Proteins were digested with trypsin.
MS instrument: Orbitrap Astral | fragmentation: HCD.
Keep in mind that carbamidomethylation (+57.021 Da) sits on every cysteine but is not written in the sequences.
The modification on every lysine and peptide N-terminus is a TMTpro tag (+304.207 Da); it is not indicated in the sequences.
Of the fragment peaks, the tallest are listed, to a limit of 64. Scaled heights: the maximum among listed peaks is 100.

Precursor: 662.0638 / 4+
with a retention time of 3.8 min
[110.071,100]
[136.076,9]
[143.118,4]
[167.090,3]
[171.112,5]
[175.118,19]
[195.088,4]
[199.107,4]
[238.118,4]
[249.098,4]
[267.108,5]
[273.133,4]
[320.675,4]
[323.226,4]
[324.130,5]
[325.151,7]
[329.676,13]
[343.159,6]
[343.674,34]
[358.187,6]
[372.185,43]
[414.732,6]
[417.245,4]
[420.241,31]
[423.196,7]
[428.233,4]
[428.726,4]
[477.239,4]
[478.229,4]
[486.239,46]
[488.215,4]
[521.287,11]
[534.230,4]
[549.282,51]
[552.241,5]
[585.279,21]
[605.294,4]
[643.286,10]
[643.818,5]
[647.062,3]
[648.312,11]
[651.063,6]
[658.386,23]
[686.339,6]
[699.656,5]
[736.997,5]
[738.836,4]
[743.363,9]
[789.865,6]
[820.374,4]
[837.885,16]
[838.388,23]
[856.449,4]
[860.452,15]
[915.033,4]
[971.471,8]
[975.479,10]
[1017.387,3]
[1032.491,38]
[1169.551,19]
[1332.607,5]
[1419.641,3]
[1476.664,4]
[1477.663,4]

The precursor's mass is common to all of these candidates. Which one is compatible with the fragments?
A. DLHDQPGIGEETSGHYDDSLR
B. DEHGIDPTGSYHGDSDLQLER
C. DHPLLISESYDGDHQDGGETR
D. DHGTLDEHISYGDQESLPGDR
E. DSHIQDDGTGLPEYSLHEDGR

Best fit: B
Matched fragment ions of the b and y series: 4 for A, 22 for B, 2 for C, 5 for D and 2 for E.

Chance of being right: 99%
Ion assignments:
ion	m/z
immonium H	110.071
b2	549.282
b6++	486.239
b4++	372.185
y9	1032.491
b3++	343.674
b1	420.241
y5	658.386
y15++ M+1	838.388
y10++	585.279
y1	175.118
y10	1169.551
y15++	837.885
y7	860.452
b10-H2O++	648.312
a2	521.287
y8	975.479
internal PTGSYH	643.286
immonium Y	136.076
b4	743.363
b6	971.471
internal HGID	423.196
b3	686.339
internal PTGS	343.159
y11	1332.607
internal GI	171.112
internal EHG	324.130
internal EH	267.108
y19+++	699.656
b6-H2O++	477.239
y3	417.245
internal EH-H2O	249.098
internal GI-CO	143.118
internal HG	195.088
b5++	428.726
internal PT	199.107
b5	856.449
y12	1419.641
internal HG-CO	167.090